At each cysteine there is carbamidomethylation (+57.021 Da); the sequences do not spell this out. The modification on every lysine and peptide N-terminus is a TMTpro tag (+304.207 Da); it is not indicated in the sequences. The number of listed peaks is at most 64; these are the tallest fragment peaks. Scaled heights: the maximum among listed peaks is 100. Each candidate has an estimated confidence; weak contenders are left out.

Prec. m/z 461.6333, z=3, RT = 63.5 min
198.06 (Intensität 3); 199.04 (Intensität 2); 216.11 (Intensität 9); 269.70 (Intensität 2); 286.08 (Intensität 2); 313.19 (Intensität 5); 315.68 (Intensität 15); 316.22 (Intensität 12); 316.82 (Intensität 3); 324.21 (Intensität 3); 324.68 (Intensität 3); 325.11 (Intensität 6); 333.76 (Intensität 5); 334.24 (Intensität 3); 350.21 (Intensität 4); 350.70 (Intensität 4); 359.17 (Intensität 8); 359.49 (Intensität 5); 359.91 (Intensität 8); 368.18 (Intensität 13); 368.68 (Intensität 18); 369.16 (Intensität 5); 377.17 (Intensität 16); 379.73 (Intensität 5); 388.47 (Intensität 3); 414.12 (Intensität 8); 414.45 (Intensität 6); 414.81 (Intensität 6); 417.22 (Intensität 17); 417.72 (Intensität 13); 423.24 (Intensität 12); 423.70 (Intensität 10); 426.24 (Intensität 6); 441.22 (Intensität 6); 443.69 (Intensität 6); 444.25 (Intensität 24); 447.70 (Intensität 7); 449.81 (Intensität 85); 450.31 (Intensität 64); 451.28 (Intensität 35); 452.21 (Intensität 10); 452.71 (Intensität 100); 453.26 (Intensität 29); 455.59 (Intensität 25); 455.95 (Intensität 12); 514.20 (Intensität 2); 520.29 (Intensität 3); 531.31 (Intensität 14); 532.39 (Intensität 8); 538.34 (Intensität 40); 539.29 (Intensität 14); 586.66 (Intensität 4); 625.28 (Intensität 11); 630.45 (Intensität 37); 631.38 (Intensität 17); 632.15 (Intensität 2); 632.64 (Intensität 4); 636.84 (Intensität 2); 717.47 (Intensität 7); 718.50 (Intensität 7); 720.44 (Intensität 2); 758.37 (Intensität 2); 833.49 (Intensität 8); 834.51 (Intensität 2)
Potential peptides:
1. LLVSQSK (prob. 70%)
2. LLVQSSK (prob. 30%)
Assignments for the leading candidate: y(2) 538.34, b(3) 630.45, p-H2O^3+ 455.59, b(3) isotope 631.38, y(4)^2+ 377.17, b(2) 531.31, y(2) isotope 539.29, y(4)-H2O^2+ 368.18, b(5)^2+ 423.24, b(4)^2+ 359.17, b(4) 717.47, y(2)-H2O 520.29

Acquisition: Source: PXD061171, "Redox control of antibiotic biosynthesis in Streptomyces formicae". The sample is from Streptomyces formicae. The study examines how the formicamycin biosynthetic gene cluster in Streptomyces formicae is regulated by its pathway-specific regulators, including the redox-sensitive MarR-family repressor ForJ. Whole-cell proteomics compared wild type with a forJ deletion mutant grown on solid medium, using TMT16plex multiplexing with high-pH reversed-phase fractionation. Sample conditions: material: whole-cell biomass; medium: SFM agar; time: 5 days growth. Digestion enzyme: trypsin. Fragmentation was carried out by CID, with Orbitrap Eclipse as the instrument. Fragment masses are of low resolution, good to about 0.5 m/z.